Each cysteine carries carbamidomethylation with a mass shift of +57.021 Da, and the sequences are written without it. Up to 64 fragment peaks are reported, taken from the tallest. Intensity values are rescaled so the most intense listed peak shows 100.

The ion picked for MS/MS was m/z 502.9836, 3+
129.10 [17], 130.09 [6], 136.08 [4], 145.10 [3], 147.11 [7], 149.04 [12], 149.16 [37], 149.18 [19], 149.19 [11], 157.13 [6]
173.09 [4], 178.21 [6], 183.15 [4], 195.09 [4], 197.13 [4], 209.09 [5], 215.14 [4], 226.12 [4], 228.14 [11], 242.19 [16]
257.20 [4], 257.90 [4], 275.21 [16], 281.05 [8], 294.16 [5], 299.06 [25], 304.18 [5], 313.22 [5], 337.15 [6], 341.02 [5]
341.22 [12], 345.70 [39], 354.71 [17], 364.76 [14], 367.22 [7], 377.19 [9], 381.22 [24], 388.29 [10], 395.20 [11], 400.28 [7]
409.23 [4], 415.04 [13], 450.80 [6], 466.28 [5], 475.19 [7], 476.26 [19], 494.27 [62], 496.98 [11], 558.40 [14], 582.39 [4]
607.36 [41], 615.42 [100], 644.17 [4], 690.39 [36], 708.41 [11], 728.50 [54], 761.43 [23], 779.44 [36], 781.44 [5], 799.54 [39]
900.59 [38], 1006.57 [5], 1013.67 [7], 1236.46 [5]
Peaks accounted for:
147.11	y1 +K
275.21	y2 +K
388.29	y3 +L
558.40	y5 +GI
615.42	y6 +G
728.50	y7 +L
364.76	y7^2
799.54	y8 +A
400.28	y8^2
900.59	y9 +T
450.80	y9^2
1013.67	y10 +L
195.09	b2 +HG
294.16	b3 +V
395.20	b4 +T
494.27	b5 +V
607.36	b6 +L
304.18	b6^2
708.41	b7 +T
354.71	b7^2
779.44	b8 +A
1006.57	b11 +LGG
129.10	y1-H2O
130.09	y1-NH3
257.20	y2-H2O
377.19	b4-H2O
476.26	b5-H2O
690.39	b7-H2O
345.70	b7-H2O^2
761.43	b8-H2O
381.22	b8-H2O^2
466.28	b10-H2O^2
496.98	p-H2O^3
145.10	TA-CO internal
173.09	TA internal
197.13	LT-H2O internal
215.14	LT internal
228.14	LGG internal
242.19	LK internal
341.22	LGGI internal
Best candidate: HGVTVLTALGGILKK (secure, 98%)
Chemical formula: C69H123N19O18 | Precursor mass error: -0.3 ppm | Matched intensity: 78% | Bonds covered: 13 of 14 | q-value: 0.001 | Order not shown by the fragments: H1-G2

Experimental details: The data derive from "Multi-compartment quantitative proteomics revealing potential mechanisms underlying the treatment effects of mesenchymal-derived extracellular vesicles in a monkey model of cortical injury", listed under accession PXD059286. Sample origin: Macaca mulatta. Protein cleavage by trypsin. Instrument and fragmentation method: Orbitrap Fusion Lumos, HCD.